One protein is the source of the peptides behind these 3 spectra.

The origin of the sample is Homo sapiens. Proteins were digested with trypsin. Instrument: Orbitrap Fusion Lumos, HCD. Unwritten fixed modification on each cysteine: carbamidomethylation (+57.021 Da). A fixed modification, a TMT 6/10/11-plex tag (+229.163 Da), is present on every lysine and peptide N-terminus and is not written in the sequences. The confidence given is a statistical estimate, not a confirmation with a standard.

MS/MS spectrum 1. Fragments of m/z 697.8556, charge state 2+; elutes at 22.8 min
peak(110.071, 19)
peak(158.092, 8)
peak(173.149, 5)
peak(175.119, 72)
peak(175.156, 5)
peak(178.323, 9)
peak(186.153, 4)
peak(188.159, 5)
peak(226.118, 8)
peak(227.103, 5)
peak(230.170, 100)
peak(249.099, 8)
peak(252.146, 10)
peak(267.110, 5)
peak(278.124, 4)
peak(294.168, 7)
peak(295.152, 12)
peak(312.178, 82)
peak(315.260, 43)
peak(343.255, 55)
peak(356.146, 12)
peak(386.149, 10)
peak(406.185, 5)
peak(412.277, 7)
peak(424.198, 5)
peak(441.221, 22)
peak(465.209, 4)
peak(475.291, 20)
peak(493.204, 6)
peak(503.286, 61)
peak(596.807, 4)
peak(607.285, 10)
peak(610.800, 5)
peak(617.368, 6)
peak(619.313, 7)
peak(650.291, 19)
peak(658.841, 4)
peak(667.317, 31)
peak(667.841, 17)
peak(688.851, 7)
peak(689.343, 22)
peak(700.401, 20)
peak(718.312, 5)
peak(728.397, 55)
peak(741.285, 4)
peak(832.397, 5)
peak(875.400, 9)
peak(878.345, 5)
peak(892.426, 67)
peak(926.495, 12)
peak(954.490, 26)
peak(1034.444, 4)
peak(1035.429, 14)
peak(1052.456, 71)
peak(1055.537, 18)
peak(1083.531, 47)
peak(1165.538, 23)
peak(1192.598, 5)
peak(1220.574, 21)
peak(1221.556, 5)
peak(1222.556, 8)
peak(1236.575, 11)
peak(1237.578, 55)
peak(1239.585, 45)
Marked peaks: 175.119: y1+ +R; 312.178: y2+ +H; 441.221: y3+ +E; 667.317: y5+ +PE; 892.426: y7+ +PQ; 1052.456: y8+ +C; 343.255: b1+ +I; 503.286: b2+ +C; 728.397: b4+ +PQ; 954.490: b6+ +PE; 1083.531: b7+ +E; 610.800: b8++ +H; 158.092: y1-NH3+; 294.168: y2-H2O+; 295.152: y2-NH3+; 424.198: y3-NH3+; 650.291: y5-NH3+; 875.400: y7-NH3+; 1034.444: y8-H2O+; 1035.429: y8-NH3+; 315.260: a1+; 475.291: a2+; 700.401: a4+; 926.495: a6+; 1055.537: a7+; 688.851: prec-H2O++; 689.343: prec-NH3++; 226.118: internal PQ; 227.103: internal PE; 249.099: internal EH-H2O; 267.110: internal EH; 356.146: internal PEE; 386.149: internal CPQ; 493.204: internal PEEH; 718.312: internal PQPEEH; 110.071: imm H; 230.170: intact tag
Suggested sequence: ICPQPEEHR (firm)

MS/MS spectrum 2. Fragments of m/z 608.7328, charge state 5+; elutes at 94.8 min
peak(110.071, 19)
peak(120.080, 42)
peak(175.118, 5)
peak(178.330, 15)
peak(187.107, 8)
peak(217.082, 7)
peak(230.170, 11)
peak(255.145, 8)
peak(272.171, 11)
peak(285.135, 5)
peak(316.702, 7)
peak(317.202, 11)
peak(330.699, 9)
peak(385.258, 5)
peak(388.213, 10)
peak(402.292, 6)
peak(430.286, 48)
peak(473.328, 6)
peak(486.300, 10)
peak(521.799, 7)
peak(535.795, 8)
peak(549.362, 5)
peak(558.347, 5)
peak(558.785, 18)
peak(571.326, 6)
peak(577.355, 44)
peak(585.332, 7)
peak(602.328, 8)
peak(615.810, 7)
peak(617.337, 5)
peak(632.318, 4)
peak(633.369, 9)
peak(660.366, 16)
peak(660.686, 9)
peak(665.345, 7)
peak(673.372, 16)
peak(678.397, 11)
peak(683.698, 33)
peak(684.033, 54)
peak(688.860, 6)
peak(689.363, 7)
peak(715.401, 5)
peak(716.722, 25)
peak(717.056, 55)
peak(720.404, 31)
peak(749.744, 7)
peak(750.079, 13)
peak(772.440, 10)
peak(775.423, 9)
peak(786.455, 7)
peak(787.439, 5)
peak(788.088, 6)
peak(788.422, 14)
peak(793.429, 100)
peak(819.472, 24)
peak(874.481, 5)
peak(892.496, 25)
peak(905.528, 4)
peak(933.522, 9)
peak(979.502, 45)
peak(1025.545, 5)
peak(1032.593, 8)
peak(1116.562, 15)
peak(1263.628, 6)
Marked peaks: 175.118: y1+ +R; 272.171: y2+ +P; 385.258: y3+ +L; 486.300: y4+ +T; 633.369: y5+ +F; 720.404: y6+ +S; 819.472: y7+ +V; 979.502: y8+ +C; 1116.562: y9+ +H; 558.785: y9++; 1263.628: y10+ +F; 632.318: y10++; 688.860: y11++ +L; 683.698: y15+++; 716.722: y16+++ +V; 749.744: y17+++ +V; 788.088: y18+++ +D; 317.202: b1+ +S; 430.286: b2+ +L; 577.355: b3+ +F; 678.397: b4+ +T; 793.429: b5+ +D; 892.496: b6+ +V; 255.145: y2-NH3+; 775.423: b5-H2O+; 874.481: b6-H2O+; 402.292: a2+; 549.362: a3+; 187.107: internal VS; 217.082: internal TD; 285.135: internal FH; 558.347: internal AEK; 673.372: internal AEKD; 110.071: imm H; 120.080: imm F; 230.170: intact tag; 684.033: y15+++ isotope; 689.363: y11++ isotope; 717.056: y16+++ isotope; 750.079: y17+++ isotope; 788.422: y18+++ isotope
Suggested sequence: SLFTDVVAEKDLFHCVSFTLPR (firm)

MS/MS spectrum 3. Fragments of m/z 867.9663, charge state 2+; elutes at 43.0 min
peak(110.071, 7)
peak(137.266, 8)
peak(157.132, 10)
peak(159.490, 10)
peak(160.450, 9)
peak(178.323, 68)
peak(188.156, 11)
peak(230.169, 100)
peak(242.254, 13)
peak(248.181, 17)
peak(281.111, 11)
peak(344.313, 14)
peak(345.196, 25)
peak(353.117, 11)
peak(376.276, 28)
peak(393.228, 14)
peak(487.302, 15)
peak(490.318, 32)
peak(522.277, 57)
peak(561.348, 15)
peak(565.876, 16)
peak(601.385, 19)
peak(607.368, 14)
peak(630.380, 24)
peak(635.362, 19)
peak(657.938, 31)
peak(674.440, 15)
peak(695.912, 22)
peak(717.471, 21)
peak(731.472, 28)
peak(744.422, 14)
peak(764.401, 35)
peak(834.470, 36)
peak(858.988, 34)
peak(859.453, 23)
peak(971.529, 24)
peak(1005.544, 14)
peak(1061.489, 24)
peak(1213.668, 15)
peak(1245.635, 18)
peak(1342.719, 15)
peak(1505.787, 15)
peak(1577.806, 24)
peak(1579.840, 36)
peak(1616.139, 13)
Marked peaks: 376.276: y1+ +K; 490.318: y2+ +N; 561.348: y3+ +A; 674.440: y4+ +L; 834.470: y5+ +C; 971.529: y6+ +H; 1213.668: y8+ +IE; 1342.719: y9+ +E; 393.228: b1+ +Y; 522.277: b2+ +E; 635.362: b3+ +I; 764.401: b4+ +E; 1061.489: b6+ +HC; 607.368: a3+; 859.453: prec-NH3++; 110.071: imm H; 230.169: intact tag
Suggested sequence: YEIEHCLANK (firm)

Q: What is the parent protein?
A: Alpha-2-macroglobulin (A2M, Q7SIH1, Bos taurus).